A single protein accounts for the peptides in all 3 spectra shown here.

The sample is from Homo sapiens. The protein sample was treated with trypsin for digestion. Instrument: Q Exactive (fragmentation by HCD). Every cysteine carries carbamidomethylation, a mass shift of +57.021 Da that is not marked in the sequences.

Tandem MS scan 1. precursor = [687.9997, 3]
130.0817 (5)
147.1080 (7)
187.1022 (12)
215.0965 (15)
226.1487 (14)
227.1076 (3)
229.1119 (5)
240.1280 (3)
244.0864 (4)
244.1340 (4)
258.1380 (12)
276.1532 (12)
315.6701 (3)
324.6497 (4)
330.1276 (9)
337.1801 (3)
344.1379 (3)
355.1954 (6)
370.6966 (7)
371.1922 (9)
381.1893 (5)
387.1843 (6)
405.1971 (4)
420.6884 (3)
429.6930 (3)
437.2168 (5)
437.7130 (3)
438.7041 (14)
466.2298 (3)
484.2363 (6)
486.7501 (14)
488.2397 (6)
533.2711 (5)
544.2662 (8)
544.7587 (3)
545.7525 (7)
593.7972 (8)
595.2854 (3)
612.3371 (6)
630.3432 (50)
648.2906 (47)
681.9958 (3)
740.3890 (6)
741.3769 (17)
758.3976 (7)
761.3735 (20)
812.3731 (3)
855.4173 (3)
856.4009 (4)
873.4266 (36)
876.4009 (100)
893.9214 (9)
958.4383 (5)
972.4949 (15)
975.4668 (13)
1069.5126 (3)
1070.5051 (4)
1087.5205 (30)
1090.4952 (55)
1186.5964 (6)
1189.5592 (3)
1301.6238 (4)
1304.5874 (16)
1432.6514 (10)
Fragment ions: 276.1532 [y2], 405.1971 [y3], 630.3432 [y5], 758.3976 [y6], 873.4266 [y7], 437.2168 [y7 2+], 972.4949 [y8], 486.7501 [y8 2+], 1087.5205 [y9], 544.2662 [y9 2+], 1186.5964 [y10], 593.7972 [y10 2+], 1301.6238 [y11], 533.2711 [b5], 648.2906 [b6], 324.6497 [b6 2+], 761.3735 [b7], 381.1893 [b7 2+], 876.4009 [b8], 438.7041 [b8 2+], 975.4668 [b9], 488.2397 [b9 2+], 1090.4952 [b10], 545.7525 [b10 2+], 1189.5592 [b11], 595.2854 [b11 2+], 1304.5874 [b12], 1432.6514 [b13], 893.9214 [b16 2+], 958.4383 [b17 2+], 387.1843 [y3-H2O], 612.3371 [y5-H2O], 740.3890 [y6-H2O], 741.3769 [y6-NH3], 370.6966 [y6-H2O 2+], 371.1922 [y6-NH3 2+], 855.4173 [y7-H2O], 856.4009 [y7-NH3], 1069.5126 [y9-H2O], 1070.5051 [y9-NH3], 681.9958 [precursor-H2O 3+], 330.1276 [internal DVD], 355.1954 [internal PKE], 484.2363 [internal PKEE]
Proposed sequence: SRTSTDLDVDVDQPKEEK
Certainty: 99%
Not ruled out: nothing close

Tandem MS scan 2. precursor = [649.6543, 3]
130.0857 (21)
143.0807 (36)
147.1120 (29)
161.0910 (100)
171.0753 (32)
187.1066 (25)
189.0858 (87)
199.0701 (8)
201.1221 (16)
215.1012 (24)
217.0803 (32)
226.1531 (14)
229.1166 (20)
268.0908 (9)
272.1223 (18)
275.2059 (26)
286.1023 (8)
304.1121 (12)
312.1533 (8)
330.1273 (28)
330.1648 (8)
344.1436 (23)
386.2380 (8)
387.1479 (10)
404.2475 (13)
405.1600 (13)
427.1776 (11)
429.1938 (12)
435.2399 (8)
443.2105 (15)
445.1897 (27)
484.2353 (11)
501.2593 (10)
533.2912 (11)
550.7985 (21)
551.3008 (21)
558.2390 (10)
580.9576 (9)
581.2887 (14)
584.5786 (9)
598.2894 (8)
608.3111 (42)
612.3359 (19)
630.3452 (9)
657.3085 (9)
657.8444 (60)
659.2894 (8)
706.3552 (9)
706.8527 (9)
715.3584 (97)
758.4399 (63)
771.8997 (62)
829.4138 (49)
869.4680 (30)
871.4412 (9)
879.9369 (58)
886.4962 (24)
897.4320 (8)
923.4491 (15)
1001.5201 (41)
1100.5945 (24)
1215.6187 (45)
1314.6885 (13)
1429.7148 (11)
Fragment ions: 147.1120 [y1], 275.2059 [y2], 404.2475 [y3], 533.2912 [y4], 758.4399 [y6], 886.4962 [y7], 1001.5201 [y8], 501.2593 [y8 2+], 1100.5945 [y9], 550.7985 [y9 2+], 1215.6187 [y10], 608.3111 [y10 2+], 1314.6885 [y11], 657.8444 [y11 2+], 1429.7148 [y12], 715.3584 [y12 2+], 771.8997 [y13 2+], 829.4138 [y14 2+], 879.9369 [y15 2+], 923.4491 [y16 2+], 189.0858 [b2], 405.1600 [b4], 130.0857 [y1-NH3], 386.2380 [y3-H2O], 869.4680 [y7-NH3], 435.2399 [y7-NH3 2+], 706.3552 [y12-H2O 2+], 171.0753 [b2-H2O], 272.1223 [b3-H2O], 387.1479 [b4-H2O], 161.0910 [a2], 187.1066 [internal DV-CO], 199.0701 [internal TD-H2O], 201.1221 [internal DL-CO], 215.1012 [internal DV], 217.0803 [internal TD], 226.1531 [internal PK], 229.1166 [internal DL], 286.1023 [internal STD-H2O], 304.1121 [internal STD], 312.1533 [internal TDL-H2O], 330.1273 [internal DVD], 330.1648 [internal TDL], 344.1436 [internal DLD], 429.1938 [internal DVDV], 443.2105 [internal DLDV], 445.1897 [internal TDLD], 484.2353 [internal PKEE], 612.3359 [internal PKEEK], 551.3008 [y9 2+ isotope], 706.8527 [y12-H2O 2+ isotope]
Proposed sequence: TSTDLDVDVDQPKEEKK
Certainty: 99%
Not ruled out: nothing close

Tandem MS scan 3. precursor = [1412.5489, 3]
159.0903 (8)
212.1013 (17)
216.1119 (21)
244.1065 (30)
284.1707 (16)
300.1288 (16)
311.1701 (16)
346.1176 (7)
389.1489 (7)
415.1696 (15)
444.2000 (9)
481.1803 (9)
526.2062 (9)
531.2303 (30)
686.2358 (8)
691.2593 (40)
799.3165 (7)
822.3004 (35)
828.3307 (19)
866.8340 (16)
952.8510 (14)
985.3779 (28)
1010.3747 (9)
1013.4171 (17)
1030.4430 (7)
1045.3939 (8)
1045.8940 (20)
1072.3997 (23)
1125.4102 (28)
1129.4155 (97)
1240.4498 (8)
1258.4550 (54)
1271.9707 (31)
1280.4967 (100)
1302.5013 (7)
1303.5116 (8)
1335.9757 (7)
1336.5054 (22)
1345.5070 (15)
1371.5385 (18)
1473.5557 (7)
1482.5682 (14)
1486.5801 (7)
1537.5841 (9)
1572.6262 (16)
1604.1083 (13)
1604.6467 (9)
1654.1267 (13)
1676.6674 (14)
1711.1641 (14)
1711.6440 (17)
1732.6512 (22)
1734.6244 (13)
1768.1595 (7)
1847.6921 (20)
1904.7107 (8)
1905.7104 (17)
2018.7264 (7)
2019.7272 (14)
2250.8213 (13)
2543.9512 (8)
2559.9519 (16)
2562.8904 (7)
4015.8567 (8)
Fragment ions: 284.1707 [y2], 444.2000 [y3], 531.2303 [y4], 691.2593 [y5], 822.3004 [y6], 985.3779 [y7], 1072.3997 [y8], 1129.4155 [y9], 1258.4550 [y10], 1371.5385 [y11], 1572.6262 [y13], 1732.6512 [y14], 866.8340 [y14 2+], 1847.6921 [y15], 1904.7107 [y16], 952.8510 [y16 2+], 2018.7264 [y17], 1045.3939 [y18 2+], 1125.4102 [y19 2+], 2559.9519 [y22], 1280.4967 [y22 2+], 244.1065 [b2], 415.1696 [b4], 1030.4430 [b9], 1676.6674 [b14], 1240.4498 [y10-H2O], 1271.9707 [y22-NH3 2+], 1336.5054 [y23-NH3 2+], 1537.5841 [y26-NH3 2+], 526.2062 [b5-NH3], 686.2358 [b6-NH3], 799.3165 [b7-NH3], 1013.4171 [b9-NH3], 216.1119 [a2], 212.1013 [internal PN], 300.1288 [internal NGQ], 311.1701 [internal PNV], 346.1176 [internal GQC], 389.1489 [internal CLD], 159.0903 [W immonium], 1045.8940 [y18 2+ isotope], 1905.7104 [y16 isotope], 2019.7272 [y17 isotope]
Proposed sequence: GWNGQCLDVDECLEPNVCANGDCSNLEGSYMCSCHK
Certainty: 99%
Not ruled out: nothing close

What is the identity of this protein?
Latent-transforming growth factor beta-binding protein 1 (LTBP1, Q14766).